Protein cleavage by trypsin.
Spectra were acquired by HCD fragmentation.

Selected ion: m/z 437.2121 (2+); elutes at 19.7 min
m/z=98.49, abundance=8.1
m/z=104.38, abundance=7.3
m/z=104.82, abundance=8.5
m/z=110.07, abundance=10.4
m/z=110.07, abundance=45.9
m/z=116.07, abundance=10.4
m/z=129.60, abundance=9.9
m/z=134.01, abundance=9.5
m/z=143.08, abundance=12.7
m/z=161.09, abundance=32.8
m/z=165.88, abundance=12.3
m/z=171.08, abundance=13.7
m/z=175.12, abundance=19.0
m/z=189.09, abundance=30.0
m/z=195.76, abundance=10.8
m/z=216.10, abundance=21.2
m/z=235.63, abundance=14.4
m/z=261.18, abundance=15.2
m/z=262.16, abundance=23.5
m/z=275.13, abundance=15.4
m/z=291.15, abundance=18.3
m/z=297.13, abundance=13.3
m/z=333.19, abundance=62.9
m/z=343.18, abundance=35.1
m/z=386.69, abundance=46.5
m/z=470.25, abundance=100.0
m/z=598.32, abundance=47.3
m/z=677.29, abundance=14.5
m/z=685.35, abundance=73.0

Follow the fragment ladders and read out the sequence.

Precursor neutral mass is 872.410 Da (m/z 437.2121, charge state 2+).

y series, read from the C-terminus, starting from water plus a proton (19.018):
y1 175.12: +156.10 = R
y2 262.16: +87.04 = S
y3 333.19: +71.03 = A
y4 470.25: +137.06 = H
y5 598.32: +128.07 = Q
y6 685.35: +87.03 = S
From the end of the y ladder to the whole peptide (MH+): 188.07 = a gap consistent with G + M, or S + T

Together the steps give [188.07]SQHASR, with each open stretch written as its mass.

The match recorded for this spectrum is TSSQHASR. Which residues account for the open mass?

188.07: TS, 188.080 by calculation
Peptide mass: 872.410 Da (calculated).

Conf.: 99%
Ions assigned: y4 = 470.25, y6 = 685.35, y3 = 333.19, y5 = 598.32, y7^2 = 386.69, immonium H = 110.07, y6^2 = 343.18, a2 = 161.09, b2 = 189.09, y2 = 262.16, internal SQ = 216.10, y1 = 175.12, y5-NH3^2 = 291.15, y4^2 = 235.63, b2-H2O = 171.08